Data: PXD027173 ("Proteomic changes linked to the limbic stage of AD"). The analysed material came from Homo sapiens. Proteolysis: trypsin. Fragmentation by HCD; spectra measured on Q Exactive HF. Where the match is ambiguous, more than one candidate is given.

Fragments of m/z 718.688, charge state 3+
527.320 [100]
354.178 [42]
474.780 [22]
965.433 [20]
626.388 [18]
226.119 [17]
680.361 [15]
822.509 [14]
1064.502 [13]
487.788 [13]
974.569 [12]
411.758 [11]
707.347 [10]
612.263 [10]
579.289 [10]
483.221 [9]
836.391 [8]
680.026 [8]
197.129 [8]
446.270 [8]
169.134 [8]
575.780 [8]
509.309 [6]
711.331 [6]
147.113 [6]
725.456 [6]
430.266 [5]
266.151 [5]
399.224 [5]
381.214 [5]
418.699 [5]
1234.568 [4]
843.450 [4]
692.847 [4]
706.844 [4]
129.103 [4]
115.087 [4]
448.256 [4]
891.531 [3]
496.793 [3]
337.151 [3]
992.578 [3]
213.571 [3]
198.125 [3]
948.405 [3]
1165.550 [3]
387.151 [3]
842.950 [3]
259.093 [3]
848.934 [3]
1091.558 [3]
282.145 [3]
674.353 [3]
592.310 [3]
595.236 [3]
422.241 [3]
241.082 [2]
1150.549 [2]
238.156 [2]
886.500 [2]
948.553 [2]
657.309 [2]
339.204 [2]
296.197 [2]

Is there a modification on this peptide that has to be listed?
Yes, the peptide is modified: phosphorylation on S11.

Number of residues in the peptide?
The peptide has 19 residues.

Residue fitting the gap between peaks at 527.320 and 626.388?
Measured gap 99.068 versus residue mass 99.068: a match to valine (V).

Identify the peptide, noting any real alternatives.
1. PQQPQQEEVTS[Phospho]PVVPPSVK (very high, 99%)

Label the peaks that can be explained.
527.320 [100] y5
354.178 [42] b3
474.780 [22] none
965.433 [20] b8
626.388 [18] y6
226.119 [17] b2
680.361 [15] none
822.509 [14] y8
1064.502 [13] b9
487.788 [13] none
974.569 [12] none
411.758 [11] y8^2
707.347 [10] b6
612.263 [10] internal PQQEE
579.289 [10] b5
483.221 [9] internal PQQE
836.391 [8] b7
680.026 [8] none
197.129 [8] internal PV
446.270 [8] y9-H3PO4^2
169.134 [8] internal PV-CO
575.780 [8] none
509.309 [6] y5-H2O
711.331 [6] internal PQQEEV
147.113 [6] y1
725.456 [6] y7
430.266 [5] y4
266.151 [5] none
399.224 [5] none
381.214 [5] internal VPPS
418.699 [5] none
1234.568 [4] b11-H3PO4
843.450 [4] none
692.847 [4] none
706.844 [4] none
129.103 [4] y1-H2O
115.087 [4] none
448.256 [4] none
891.531 [3] y9-H3PO4
496.793 [3] y10-H3PO4^2
337.151 [3] b3-NH3
992.578 [3] y10-H3PO4
213.571 [3] none
198.125 [3] a2
948.405 [3] b8-NH3
1165.550 [3] b10
387.151 [3] internal QEE
842.950 [3] none
259.093 [3] internal EE
848.934 [3] none
1091.558 [3] none
282.145 [3] internal PPS
674.353 [3] none
592.310 [3] none
595.236 [3] none
422.241 [3] none
241.082 [2] internal EE-H2O
1150.549 [2] none
238.156 [2] none
886.500 [2] none
948.553 [2] none
657.309 [2] none
339.204 [2] none
296.197 [2] internal PVV

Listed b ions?
b2, b3, b5, b6, b7, b8, b9 and b10.

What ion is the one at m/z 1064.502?
Identity of m/z 1064.502: b9 - the first 9 residues (PQQPQQEEV), charge 1+.